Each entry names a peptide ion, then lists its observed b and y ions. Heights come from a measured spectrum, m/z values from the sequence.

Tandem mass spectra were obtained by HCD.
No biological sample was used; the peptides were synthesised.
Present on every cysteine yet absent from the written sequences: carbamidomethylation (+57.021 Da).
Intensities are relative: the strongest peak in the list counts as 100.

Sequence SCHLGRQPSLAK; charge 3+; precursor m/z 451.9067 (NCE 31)
147.113 (61) y1
218.150 (30) y2
248.070 (24) b2
356.171 (4) b6^2
385.129 (40) b3
418.266 (4) y4
420.201 (30) b7^2
428.754 (39) y8^2
468.727 (5) b8^2
485.296 (64) y9^2
512.243 (60) b9^2
515.319 (12) y5
553.825 (100) y10^2
568.785 (21) b10^2
604.304 (6) b11^2
633.840 (12) y11^2
643.377 (5) y6
839.394 (4) b7
856.500 (29) y8
969.584 (19) y9
1023.479 (4) b9

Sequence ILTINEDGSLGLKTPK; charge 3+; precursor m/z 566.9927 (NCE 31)
147.113 (4) y1
227.175 (42) b2
244.166 (30) y2
322.211 (4) y6^2
328.223 (10) b3
345.213 (16) y3
378.753 (1) y7^2
450.779 (6) y9^2
473.308 (7) y4
508.293 (7) y10^2
572.814 (12) y11^2
586.392 (4) y5
629.836 (77) y12^2
643.414 (22) y6
677.882 (5) b13^2
686.378 (34) y13^2
728.406 (11) b14^2
736.901 (100) y14^2
756.498 (8) y7
793.443 (25) y15^2
843.530 (6) y8
900.551 (24) y9
1015.578 (30) y10
1144.621 (12) y11
1258.664 (29) y12

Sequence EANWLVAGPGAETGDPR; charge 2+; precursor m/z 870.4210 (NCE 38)
175.119 (8) y1
201.087 (2) b2
272.172 (100) y2
315.130 (8) b3
501.209 (2) b4
545.268 (1) y5
899.422 (3) y9
956.443 (5) y10
1027.480 (6) y11
1126.549 (4) y12
1239.633 (1) y13